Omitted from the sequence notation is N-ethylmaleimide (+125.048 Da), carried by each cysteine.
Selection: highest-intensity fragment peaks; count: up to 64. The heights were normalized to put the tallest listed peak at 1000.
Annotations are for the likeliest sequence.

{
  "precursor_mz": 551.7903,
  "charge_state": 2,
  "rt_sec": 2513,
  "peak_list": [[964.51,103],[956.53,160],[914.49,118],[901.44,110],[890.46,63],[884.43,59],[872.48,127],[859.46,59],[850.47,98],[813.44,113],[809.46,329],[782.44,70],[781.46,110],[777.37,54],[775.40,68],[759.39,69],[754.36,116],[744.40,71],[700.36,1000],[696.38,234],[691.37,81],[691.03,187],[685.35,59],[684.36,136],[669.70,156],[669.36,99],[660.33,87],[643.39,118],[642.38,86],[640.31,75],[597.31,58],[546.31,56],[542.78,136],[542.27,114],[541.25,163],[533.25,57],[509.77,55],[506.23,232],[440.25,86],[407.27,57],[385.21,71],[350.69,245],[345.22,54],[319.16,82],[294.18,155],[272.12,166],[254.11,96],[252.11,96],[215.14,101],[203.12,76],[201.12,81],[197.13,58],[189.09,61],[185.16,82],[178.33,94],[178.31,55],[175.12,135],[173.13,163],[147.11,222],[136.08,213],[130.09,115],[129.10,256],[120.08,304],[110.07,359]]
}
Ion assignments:
175.12 y1 +R
345.22 y3 +LG
700.36 y6 +PEE
350.69 y6^2+
813.44 y7 +L
914.49 y8 +T
189.09 b2 +TS
272.12 b3-H2O
385.21 b4-H2O
Peptide matches:
1. TSTLPEELGR, probability 99%
Precursor error: -0.5 ppm
Explained intensity: 23%
Cleavages seen: 5 of 9
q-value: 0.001
Observed mass: 1101.566 Da

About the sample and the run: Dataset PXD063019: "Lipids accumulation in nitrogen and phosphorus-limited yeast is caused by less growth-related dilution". Species in the dataset: Yarrowia lipolytica and Rhodotorula toruloides. Sample details: strain: IFO0880; material: cells; method: label-free data-dependent acquisition, Orbitrap Fusion Lumos. For digestion, trypsin was used. Fragmentation was carried out by HCD.